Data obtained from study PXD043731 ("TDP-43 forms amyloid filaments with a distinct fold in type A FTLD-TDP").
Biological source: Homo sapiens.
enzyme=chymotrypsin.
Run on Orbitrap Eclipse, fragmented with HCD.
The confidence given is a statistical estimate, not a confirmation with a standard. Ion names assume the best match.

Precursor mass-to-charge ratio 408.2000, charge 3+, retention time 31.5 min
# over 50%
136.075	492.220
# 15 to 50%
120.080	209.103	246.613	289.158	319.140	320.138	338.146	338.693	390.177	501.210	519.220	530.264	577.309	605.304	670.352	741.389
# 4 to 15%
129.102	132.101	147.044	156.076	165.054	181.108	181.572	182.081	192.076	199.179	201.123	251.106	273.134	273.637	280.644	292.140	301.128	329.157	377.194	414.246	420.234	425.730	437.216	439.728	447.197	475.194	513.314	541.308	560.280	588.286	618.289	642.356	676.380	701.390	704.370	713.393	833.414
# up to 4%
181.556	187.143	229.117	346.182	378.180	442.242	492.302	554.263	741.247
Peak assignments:
182.081 y1
319.140 y2
390.177 y3
519.220 y4
618.289 y5
530.264 y9^2
377.194 b3
492.220 b4
246.613 b4^2
605.304 b5
704.370 b6
833.414 b7
301.128 y2-H2O
501.210 y4-H2O
251.106 y4-H2O^2
475.194 b4-NH3
577.309 a5
676.380 a6
181.108 internal AH-CO
201.123 internal DI-CO
209.103 internal AH
229.117 internal DI
320.138 internal EAH-H2O
329.157 internal GRD
338.146 internal EAH
437.216 internal VEAH
442.242 internal GRDI
136.075 immonium Y
Hits:
1. YGRDIVEAHY - high, 99%
Modified residues: none; Molecular formula: C55H79N15O17; Calculated mass: 1221.5778 Da; Error: +0.3 ppm; Bond coverage: 8 of 9; From protein: Glutamine synthetase (GLUL, P15104); Protein's organism: Homo sapiens; Neutral mass: 1221.578 Da; Specificity: one end was not made by the enzyme